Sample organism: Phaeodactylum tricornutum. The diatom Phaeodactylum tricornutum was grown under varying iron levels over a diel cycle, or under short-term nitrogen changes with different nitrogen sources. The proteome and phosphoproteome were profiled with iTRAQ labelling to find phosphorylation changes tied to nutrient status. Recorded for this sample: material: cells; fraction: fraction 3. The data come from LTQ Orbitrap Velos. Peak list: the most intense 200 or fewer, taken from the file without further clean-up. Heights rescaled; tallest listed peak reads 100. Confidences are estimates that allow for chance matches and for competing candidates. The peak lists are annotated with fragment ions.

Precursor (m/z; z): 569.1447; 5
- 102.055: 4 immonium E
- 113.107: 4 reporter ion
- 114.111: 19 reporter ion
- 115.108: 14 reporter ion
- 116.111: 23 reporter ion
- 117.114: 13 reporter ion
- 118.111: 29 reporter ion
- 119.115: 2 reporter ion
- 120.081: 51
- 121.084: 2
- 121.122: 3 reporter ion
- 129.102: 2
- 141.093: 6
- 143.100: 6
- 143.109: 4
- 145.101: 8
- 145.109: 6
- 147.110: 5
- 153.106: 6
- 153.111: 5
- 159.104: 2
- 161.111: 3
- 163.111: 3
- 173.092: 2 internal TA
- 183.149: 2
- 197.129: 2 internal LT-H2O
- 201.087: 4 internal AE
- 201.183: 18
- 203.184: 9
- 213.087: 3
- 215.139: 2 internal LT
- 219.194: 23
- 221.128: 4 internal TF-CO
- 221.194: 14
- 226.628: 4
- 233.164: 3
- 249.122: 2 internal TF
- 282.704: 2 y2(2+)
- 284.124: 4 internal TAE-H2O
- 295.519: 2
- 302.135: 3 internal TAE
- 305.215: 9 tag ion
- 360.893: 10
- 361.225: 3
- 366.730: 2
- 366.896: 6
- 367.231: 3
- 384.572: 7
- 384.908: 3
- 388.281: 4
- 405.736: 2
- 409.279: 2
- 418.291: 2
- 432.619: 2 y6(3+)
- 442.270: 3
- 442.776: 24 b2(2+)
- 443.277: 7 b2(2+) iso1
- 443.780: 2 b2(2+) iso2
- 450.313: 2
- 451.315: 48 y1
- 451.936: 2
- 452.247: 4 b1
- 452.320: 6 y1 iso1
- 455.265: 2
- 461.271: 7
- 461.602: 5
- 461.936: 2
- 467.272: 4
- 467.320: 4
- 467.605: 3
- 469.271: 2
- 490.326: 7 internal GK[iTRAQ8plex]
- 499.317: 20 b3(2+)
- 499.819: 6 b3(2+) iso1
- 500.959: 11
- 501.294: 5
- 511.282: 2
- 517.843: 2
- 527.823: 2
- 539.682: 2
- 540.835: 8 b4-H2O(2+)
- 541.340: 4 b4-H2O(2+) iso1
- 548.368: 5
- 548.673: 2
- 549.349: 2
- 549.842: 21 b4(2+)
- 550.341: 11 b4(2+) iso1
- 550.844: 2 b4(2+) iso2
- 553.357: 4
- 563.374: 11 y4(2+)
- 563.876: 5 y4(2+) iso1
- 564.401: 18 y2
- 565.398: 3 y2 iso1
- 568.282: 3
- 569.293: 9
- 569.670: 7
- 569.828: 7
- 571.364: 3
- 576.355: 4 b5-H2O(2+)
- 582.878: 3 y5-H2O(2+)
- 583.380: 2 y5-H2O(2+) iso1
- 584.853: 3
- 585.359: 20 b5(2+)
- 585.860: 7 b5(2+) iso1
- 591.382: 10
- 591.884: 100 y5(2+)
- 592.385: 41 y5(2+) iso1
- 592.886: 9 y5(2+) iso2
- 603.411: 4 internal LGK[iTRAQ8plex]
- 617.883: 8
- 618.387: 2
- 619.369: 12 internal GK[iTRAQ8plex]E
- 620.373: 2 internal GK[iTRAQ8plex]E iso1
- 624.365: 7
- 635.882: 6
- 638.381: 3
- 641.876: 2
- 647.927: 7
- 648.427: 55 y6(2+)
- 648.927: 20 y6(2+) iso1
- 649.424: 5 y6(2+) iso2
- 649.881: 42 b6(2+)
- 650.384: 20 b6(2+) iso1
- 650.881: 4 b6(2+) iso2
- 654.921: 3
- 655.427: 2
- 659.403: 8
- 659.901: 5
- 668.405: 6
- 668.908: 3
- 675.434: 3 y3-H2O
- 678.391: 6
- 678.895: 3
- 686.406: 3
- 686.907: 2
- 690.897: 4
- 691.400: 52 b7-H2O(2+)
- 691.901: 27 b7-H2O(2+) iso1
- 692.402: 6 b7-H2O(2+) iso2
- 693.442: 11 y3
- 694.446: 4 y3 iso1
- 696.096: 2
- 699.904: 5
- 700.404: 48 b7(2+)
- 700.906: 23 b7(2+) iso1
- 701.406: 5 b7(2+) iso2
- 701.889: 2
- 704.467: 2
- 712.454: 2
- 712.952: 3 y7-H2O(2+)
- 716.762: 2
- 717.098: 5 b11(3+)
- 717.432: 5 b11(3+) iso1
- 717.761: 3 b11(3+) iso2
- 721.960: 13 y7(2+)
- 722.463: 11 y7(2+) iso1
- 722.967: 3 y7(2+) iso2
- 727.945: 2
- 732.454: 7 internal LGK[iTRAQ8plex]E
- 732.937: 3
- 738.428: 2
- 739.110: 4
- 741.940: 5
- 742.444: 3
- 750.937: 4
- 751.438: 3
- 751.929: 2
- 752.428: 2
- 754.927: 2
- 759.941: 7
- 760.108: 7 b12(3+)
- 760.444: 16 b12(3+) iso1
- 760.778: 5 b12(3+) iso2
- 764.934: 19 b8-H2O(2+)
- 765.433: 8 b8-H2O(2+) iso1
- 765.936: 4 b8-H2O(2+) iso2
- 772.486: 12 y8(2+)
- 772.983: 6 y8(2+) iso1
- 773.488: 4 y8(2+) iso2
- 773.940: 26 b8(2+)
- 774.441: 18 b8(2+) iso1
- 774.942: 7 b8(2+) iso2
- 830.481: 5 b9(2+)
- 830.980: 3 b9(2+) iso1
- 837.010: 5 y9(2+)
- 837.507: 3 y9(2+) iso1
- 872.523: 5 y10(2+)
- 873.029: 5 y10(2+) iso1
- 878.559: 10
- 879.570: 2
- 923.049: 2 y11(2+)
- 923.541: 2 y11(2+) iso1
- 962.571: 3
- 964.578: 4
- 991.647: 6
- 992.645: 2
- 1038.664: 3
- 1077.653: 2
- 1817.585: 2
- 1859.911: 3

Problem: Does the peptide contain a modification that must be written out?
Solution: Yes, it is modified: an iTRAQ 8-plex tag on the N-terminus, oxidation on M1, an iTRAQ 8-plex tag on K2, an iTRAQ 8-plex tag on K11 and an iTRAQ 8-plex tag on K14.

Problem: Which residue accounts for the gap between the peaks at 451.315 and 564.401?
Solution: The separation is 113.086, consistent with leucine or isoleucine (L/I) at residue mass 113.084.

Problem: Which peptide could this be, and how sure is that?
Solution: [iTRAQ8plex]-M[Oxidation]K[iTRAQ8plex]LTAETFLGK[iTRAQ8plex]EIK[iTRAQ8plex] (99%)

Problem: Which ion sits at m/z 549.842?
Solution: The ion observed at m/z 549.842 is b4(2+). It represents the first 4 residues (MKLT), charge 2+.

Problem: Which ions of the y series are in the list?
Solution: y1, y2, y3, y4, y5, y6, y7, y8, y9, y10 and y11.

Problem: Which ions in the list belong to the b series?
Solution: b1, b2, b3, b4, b5, b6, b7, b8, b9, b11 and b12.

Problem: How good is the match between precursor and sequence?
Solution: A theoretical m/z of 569.1497 puts the error at -8.8 ppm.